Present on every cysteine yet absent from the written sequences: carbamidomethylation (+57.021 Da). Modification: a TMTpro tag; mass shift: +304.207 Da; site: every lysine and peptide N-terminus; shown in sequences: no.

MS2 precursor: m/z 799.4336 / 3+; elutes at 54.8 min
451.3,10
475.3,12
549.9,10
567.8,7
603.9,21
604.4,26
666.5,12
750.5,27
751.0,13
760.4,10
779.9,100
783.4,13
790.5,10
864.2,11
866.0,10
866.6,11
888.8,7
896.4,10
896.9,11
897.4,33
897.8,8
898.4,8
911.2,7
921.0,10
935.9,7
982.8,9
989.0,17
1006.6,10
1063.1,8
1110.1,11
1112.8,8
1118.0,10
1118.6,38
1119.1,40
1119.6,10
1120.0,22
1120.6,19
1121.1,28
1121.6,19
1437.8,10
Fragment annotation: 897.4 is b6+; 750.5 is y11++; 989.0 is y16++; 666.5 is y6+; 549.9 is y7++; 866.0 is b11++; 1006.6 is b14++; 1063.1 is b15++
First choice: DSSSTDSANEKPALIPR (probable, 90%)
Chemical formula: C89[13C]14H172N24[15N]4O36
Mass error: -2.1 ppm
Explained intensity: 19%
Bond coverage: 6 of 16
Protein: SPATS2-like protein (SPATS2L, Q9NUQ6)
Location: 114-130
Protein's organism: Homo sapiens
Precursor neutral mass: 2395.279 Da
Order not shown by the fragments: S2-D6, S7-E10, P12-L14, P16-R17

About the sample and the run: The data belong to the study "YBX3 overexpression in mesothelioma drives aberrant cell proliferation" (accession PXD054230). Species sampled: Homo sapiens. The digest was prepared with trypsin. How were the spectra acquired? On Orbitrap Fusion Lumos, using CID. Fragment m/z values are accurate only to about 0.5.